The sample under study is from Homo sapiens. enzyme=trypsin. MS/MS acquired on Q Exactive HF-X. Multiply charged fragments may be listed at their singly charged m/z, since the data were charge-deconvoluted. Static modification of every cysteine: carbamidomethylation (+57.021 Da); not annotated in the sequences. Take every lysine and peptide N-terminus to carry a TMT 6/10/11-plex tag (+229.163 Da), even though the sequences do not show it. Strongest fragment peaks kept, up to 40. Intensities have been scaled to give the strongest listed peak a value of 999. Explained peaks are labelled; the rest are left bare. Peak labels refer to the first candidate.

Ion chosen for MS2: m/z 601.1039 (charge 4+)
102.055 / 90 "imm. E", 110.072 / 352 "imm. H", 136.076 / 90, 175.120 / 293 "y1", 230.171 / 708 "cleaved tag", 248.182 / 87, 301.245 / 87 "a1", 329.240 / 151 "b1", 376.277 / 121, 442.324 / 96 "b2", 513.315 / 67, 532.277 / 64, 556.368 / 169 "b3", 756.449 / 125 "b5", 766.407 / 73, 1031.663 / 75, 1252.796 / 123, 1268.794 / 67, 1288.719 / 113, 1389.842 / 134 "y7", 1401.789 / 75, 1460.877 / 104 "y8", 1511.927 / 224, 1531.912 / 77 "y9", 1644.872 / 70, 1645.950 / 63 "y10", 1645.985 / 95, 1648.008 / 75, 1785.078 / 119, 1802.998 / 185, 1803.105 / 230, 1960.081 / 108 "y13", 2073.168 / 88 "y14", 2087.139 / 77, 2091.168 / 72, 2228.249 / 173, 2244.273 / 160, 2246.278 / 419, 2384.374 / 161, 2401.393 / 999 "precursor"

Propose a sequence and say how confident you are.
VINAENAAHKSEKFR, almost certain